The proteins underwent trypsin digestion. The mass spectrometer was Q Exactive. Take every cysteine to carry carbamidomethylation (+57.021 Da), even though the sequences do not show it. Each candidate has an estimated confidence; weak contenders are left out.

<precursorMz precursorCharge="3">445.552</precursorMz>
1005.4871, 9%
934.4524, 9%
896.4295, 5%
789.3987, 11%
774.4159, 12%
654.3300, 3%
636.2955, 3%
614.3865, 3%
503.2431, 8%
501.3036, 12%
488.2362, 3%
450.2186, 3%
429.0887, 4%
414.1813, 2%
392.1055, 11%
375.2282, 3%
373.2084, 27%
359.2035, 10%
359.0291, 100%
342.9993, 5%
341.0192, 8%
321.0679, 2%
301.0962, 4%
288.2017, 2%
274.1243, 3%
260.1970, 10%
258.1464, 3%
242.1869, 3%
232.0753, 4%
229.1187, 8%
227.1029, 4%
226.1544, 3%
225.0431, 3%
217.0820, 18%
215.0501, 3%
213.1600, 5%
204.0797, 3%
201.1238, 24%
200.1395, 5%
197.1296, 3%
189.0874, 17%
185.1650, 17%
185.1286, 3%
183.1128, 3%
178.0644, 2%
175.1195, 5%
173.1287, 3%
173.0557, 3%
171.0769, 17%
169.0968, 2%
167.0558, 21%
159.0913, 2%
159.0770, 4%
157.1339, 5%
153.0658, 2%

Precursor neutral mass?
By the relation M = (m/z − 1.00728) × 3, M is 1333.634 Da.

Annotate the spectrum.
mz,ion
373.21,y3
501.30,y4
614.39,y5
774.42,y6
934.45,y7
1005.49,y8
503.24,y8 2+
217.08,b2
258.15,y2-H2O
189.09,a2
392.11,internal ACC

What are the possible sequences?
TDIACCIKPEK (0.99)